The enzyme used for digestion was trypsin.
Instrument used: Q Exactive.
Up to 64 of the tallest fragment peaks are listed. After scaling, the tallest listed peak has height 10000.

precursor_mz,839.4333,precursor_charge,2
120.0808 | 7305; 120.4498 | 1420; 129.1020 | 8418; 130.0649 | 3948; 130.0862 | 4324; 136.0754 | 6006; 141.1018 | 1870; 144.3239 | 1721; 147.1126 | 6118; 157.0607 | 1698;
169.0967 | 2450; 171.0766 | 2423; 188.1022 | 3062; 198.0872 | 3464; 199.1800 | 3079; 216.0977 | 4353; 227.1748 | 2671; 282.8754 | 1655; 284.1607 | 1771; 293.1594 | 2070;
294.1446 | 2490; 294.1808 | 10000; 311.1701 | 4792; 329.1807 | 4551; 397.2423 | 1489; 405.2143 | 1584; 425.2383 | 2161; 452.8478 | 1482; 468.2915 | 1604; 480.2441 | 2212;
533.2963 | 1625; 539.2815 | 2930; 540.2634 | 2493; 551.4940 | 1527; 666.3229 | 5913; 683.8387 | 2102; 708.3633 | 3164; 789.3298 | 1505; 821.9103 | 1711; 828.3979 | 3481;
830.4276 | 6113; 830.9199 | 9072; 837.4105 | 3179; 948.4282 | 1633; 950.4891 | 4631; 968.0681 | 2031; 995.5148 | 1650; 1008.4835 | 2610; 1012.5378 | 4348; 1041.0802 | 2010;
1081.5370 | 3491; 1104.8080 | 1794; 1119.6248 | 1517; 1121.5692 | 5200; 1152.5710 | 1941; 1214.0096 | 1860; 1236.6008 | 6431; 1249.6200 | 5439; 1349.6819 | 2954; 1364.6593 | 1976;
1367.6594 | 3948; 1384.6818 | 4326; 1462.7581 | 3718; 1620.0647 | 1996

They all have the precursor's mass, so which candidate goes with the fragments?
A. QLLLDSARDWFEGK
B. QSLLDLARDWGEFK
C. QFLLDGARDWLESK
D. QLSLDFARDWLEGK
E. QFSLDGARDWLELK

B
Looking at matched b and y ions, we get 5 for A, 13 for B, 1 for C, 5 for D and 1 for E.

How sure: 99%
Assigned peaks:
120.0808 → immonium F
129.1020 → y1-H2O
130.0862 → y1-NH3
147.1126 → y1
188.1022 → a2
198.0872 → b2-H2O
199.1800 → internal LL-CO
216.0977 → b2
227.1748 → internal LL
294.1808 → y2
311.1701 → b3-H2O
329.1807 → b3
405.2143 → y3-H2O
425.2383 → b4-NH3
480.2441 → y4
539.2815 → b5-H2O
540.2634 → b5-NH3
666.3229 → y5
683.8387 → b12-H2O²⁺
830.4276 → prec-H2O²⁺
830.9199 → prec-NH3²⁺
995.5148 → b9-NH3
1008.4835 → y8
1012.5378 → b9
1121.5692 → y9
1236.6008 → y10
1349.6819 → y11
1367.6594 → b12-NH3
1384.6818 → b12
1462.7581 → y12